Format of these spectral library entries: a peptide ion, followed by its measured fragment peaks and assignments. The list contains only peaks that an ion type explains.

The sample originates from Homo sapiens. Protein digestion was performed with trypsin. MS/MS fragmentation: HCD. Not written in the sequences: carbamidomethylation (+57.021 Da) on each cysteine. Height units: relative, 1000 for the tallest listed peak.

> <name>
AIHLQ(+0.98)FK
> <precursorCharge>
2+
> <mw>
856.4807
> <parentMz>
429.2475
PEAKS
110.0714[868] immonium H
120.0808[227] immonium F
129.1022[699] y1-H2O
130.0862[294] y1-NH3
147.1123[323] y1
157.1333[1000] a2
185.1284[78] b2
215.1388[38] int. LQ(+0.98)-CO
223.1549[301] int. IH-CO
243.1332[97] int. LQ(+0.98)
251.1498[802] int. IH
276.1696[163] y2-H2O
294.1807[765] y2
304.1761[343] b3-H2O
322.1866[479] b3
337.1866[689] y5^2+
364.2310[43] int. IHL
380.1917[279] int. HLQ(+0.98)
393.7291[45] y6^2+
405.2122[326] y3-H2O
423.2226[160] y3
435.2703[125] b4
527.2609[154] int. HLQ(+0.98)F
536.3083[402] y4
564.3155[140] b5
673.3663[416] y5
//
Match probability: 99%